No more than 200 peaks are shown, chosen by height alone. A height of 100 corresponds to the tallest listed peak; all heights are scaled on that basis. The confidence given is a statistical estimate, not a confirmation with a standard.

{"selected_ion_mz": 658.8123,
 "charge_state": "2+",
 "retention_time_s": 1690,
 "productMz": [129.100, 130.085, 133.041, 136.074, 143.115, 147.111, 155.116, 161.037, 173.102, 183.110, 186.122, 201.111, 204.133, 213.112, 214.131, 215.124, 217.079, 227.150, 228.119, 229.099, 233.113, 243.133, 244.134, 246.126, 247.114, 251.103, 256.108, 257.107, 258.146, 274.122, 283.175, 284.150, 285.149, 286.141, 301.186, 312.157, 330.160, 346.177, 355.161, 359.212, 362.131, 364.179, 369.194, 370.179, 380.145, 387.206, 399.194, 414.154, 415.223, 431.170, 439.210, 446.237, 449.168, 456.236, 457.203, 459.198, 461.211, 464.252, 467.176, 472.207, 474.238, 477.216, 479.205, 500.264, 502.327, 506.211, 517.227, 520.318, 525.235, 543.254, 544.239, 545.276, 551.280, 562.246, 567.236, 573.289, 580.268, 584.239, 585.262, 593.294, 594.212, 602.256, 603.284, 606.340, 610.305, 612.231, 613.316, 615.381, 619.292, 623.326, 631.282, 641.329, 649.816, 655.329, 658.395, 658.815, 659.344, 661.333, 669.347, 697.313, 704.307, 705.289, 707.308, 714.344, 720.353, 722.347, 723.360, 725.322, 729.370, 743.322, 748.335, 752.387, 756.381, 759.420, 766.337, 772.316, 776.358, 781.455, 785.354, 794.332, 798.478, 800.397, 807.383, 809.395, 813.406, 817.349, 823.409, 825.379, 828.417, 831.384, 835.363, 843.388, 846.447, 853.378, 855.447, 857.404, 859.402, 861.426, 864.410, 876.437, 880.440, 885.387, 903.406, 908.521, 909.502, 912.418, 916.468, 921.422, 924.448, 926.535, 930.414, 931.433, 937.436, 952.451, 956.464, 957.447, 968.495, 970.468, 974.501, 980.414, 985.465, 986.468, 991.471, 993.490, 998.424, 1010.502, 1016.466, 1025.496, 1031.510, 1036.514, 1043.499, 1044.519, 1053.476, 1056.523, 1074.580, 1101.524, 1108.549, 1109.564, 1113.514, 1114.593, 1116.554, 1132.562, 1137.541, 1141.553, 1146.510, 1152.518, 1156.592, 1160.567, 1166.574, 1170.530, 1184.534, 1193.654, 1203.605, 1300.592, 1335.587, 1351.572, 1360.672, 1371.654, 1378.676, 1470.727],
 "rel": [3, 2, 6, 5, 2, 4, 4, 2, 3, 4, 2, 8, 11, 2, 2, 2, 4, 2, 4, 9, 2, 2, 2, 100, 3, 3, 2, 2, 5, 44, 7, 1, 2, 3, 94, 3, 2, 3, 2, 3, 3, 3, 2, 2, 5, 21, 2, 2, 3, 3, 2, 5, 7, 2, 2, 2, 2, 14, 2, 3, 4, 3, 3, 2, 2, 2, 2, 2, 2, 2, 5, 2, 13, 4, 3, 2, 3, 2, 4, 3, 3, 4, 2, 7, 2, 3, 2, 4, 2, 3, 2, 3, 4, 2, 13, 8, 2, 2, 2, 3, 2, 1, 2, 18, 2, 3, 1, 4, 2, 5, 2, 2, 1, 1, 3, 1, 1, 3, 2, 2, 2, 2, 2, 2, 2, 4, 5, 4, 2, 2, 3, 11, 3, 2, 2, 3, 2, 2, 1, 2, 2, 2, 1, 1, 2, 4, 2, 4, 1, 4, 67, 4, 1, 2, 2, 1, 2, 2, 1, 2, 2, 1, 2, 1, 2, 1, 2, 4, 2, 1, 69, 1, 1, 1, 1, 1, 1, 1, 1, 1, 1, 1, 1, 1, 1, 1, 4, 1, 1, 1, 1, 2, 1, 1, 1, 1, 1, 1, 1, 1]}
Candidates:
1. C[Carbamidomethyl]LLSEYSYPGK (prob. 0.99)
Formula: C59H89N13O19S; Calculated monoisotopic mass: 1315.6118 Da; Mass error: -1.4 ppm; Share of listed intensity explained: 62%; Cleavages seen: 10 of 10; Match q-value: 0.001; Order not shown by the fragments: none
Explained peaks:
| m/z | ion |
|---|---|
| 130.09 | y1-NH3 |
| 133.04 | a1 |
| 136.07 | immonium Y |
| 147.11 | y1 |
| 186.12 | y2-H2O |
| 204.13 | y2 |
| 217.08 | int SE |
| 246.13 | a2 |
| 251.10 | int YS |
| 256.11 | b2-H2O |
| 274.12 | b2 |
| 283.18 | y3-H2O |
| 301.19 | y3 |
| 359.21 | a3 |
| 369.19 | b3-H2O |
| 380.15 | int SEY |
| 387.21 | b3 |
| 446.24 | y4-H2O |
| 457.20 | y8-NH3²⁺ |
| 464.25 | y4 |
| 467.18 | int SEYS |
| 474.24 | b4 |
| 551.28 | y5 |
| 585.26 | b5-H2O |
| 603.28 | b5 |
| 649.82 | precursor-H2O²⁺ |
| 658.82 | precursor²⁺ |
| 697.31 | y6-NH3 |
| 714.34 | y6 |
| 748.34 | b6-H2O |
| 766.34 | b6 |
| 825.38 | y7-H2O |
| 835.36 | b7-H2O |
| 843.39 | y7 |
| 853.38 | b7 |
| 912.42 | y8-H2O |
| 930.41 | y8 |
| 998.42 | b8-H2O |
| 1025.50 | y9-H2O |
| 1043.50 | y9 |
| 1152.52 | b10-H2O |
| 1156.59 | y10 |
| 1170.53 | b10 |

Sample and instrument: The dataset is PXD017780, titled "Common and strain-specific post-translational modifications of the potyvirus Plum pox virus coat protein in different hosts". Sample conditions: material: purified virions; extract: phosphopeptide enrichment (IMAC). The proteins had been digested by trypsin. The experiment used TripleTOF 5600 as its mass spectrometer.